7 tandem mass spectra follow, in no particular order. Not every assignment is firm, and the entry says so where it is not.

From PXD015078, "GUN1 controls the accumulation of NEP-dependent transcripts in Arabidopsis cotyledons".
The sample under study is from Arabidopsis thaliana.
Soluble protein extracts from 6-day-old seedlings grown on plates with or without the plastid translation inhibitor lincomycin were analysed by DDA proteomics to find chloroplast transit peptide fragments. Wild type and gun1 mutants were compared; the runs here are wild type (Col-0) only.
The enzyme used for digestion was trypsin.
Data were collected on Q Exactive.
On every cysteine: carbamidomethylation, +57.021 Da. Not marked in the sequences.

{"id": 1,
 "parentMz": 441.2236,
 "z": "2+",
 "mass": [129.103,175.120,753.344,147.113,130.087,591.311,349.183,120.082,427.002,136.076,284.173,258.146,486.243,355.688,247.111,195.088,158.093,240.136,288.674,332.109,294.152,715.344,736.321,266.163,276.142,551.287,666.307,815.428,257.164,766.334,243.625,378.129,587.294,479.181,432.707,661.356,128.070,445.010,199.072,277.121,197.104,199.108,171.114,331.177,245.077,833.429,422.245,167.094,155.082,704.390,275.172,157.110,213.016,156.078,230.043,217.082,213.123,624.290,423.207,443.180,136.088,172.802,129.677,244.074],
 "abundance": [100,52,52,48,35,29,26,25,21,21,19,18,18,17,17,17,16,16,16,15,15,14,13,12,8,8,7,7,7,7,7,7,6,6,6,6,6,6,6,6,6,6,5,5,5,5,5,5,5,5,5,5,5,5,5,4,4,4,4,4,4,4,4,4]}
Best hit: KSDEFQK
Confidence: 98%
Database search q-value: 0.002
Peak assignments: 129.103 is y1-H2O | 753.344 is y6 | 147.113 is y1 | 130.087 is y1-NH3 | 120.082 is F immonium | 258.146 is y2-NH3 | 332.109 is int. SDE | 736.321 is y6-NH3 | 276.142 is y4^2 | 551.287 is y4 | 666.307 is y5 | 479.181 is int. SDEF | 432.707 is parent-NH3^2 | 199.108 is b2-NH3 | 422.245 is y3 | 275.172 is y2 | 443.180 is b4-NH3

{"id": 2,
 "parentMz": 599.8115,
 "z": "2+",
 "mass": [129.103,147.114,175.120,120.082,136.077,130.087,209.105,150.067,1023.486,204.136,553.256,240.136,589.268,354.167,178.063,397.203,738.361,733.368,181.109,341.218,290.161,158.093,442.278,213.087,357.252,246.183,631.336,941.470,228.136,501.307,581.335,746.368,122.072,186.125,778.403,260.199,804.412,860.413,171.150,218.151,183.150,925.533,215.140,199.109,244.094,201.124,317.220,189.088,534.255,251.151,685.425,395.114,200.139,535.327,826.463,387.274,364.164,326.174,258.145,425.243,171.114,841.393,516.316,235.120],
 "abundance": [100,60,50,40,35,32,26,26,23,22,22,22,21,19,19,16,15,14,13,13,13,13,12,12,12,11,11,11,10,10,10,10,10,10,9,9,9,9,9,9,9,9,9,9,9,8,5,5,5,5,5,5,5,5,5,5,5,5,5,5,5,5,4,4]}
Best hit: EKYNEAFLGK
Confidence: 95%
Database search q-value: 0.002
Peak assignments: 129.103 is y1-H2O | 147.114 is y1 | 120.082 is F immonium | 136.077 is Y immonium | 130.087 is y1-NH3 | 204.136 is y2 | 240.136 is b2-H2O | 941.470 is y8 | 186.125 is y2-H2O | 778.403 is y7 | 317.220 is y3 | 535.327 is y5 | 258.145 is b2

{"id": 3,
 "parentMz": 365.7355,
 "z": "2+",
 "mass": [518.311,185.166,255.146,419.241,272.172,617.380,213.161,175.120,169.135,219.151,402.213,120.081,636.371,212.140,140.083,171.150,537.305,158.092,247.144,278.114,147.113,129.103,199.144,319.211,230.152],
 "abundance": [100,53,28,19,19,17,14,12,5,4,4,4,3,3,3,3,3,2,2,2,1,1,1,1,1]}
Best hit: no confident match

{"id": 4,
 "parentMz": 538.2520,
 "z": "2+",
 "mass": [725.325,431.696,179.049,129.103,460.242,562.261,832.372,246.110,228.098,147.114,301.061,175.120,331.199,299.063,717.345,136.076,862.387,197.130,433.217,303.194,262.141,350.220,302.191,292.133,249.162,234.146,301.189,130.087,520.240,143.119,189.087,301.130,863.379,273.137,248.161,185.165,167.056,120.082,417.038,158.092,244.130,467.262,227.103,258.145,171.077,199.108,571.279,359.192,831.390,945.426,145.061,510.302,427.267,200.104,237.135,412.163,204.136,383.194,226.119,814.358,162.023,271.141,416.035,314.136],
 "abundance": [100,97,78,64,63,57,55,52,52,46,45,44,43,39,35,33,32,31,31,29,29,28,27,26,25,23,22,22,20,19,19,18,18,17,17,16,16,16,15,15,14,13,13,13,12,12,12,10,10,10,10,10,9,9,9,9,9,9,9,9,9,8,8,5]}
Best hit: unidentified

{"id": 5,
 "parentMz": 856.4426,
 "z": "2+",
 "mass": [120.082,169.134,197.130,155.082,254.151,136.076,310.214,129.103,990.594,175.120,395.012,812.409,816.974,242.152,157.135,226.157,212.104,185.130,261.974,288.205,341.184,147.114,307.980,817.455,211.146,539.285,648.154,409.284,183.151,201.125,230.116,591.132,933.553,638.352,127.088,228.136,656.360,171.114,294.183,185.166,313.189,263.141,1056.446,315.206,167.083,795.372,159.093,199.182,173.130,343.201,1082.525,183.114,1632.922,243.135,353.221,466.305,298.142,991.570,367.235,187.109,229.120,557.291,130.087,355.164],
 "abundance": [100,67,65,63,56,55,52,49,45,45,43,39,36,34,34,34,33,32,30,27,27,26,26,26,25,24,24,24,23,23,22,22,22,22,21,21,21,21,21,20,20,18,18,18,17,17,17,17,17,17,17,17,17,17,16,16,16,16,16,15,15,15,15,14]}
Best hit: unassigned

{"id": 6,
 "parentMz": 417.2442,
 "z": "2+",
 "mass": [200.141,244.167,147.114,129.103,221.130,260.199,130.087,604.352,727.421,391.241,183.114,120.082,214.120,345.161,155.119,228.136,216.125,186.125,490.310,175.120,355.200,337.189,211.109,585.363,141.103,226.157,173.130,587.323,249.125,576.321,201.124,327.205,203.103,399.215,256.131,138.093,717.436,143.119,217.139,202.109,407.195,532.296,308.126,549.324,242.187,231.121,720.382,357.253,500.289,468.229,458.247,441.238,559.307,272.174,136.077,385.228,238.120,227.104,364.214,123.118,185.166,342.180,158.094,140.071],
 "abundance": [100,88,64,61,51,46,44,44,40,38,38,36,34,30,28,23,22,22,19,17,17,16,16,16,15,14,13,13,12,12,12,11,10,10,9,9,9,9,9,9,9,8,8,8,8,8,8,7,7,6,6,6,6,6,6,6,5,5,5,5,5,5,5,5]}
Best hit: no reliable match

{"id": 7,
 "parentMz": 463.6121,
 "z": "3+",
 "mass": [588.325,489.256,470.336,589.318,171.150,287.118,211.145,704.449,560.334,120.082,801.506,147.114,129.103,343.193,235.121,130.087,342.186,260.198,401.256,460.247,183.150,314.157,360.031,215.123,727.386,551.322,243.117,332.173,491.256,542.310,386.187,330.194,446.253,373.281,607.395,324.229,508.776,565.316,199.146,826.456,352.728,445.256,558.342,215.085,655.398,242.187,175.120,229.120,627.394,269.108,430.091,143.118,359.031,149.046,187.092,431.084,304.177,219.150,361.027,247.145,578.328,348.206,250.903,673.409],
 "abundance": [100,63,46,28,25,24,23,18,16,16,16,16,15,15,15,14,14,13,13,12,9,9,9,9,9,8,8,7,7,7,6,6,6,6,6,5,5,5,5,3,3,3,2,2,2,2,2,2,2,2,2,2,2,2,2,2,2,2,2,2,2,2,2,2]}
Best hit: unassigned